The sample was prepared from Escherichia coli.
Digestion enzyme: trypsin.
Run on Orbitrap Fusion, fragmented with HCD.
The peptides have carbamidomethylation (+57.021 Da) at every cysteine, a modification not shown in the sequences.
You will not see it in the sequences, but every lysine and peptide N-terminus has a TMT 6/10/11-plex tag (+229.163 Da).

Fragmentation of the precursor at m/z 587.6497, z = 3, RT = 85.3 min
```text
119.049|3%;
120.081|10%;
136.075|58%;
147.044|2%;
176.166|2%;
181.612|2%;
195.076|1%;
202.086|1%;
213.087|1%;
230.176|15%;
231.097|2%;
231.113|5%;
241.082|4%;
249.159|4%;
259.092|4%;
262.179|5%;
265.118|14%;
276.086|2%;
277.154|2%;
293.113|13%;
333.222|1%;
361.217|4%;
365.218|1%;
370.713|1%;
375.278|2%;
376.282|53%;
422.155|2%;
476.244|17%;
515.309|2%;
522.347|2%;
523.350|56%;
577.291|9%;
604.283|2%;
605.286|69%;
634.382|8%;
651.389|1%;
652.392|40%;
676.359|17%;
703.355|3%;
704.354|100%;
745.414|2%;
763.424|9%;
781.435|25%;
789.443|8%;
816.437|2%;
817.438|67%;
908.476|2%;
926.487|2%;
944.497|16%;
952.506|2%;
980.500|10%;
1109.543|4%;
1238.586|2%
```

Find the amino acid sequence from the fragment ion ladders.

For precursor m/z 587.6497 and charge 3+: neutral mass 1759.927 Da.

With water plus a proton (19.018) as the starting point, the y ladder from the C-terminus reads:
y1 376.282: +357.264 = K(+229.16)
y2 523.350: +147.068 = F
y3 652.392: +129.042 = E
y4 781.435: +129.043 = E
y5 944.497: +163.062 = Y
Final y -> MH+: 816.44 = a gap, left open

The b-ion series, read from the N-terminus, with a start of 1.007 (one proton):
b1 361.217: +360.210 = M with the terminal +229.16
b2 476.244: +115.027 = D
b3 605.286: +129.042 = E
b4 704.354: +99.068 = V
b5 817.438: +113.084 = L/I
b6 980.500: +163.062 = Y
b7 1109.543: +129.043 = E
b8 1238.586: +129.043 = E
Difference between MH+ less water and the last b ion: 504.34 = tentatively F + K(+229.16), order unknown

For the matched peptide, MDEVIYEEFK, the calculated mass is 1759.911 Da. Note that the steps do not separate L from I.

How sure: confident
Ion assignments: y1 (376.282); y2 (523.350); y2²⁺ (262.179); y3 (652.392); y4 (781.435); y5 (944.497); b1 (361.217); b2 (476.244); b3 (605.286); b4 (704.354); b5 (817.438); b6 (980.500); b7 (1109.543); b8 (1238.586); y3-H2O (634.382); y4-H2O (763.424); y5-H2O (926.487); a1 (333.222); a3 (577.291); a4 (676.359); a5 (789.443); a6 (952.506); int EE-CO (231.097); int EE-H2O (241.082); int IY-CO (249.159); int EE (259.092); int YE-CO (265.118); int IY (277.154); int YE (293.113); F immonium (120.081); Y immonium (136.075)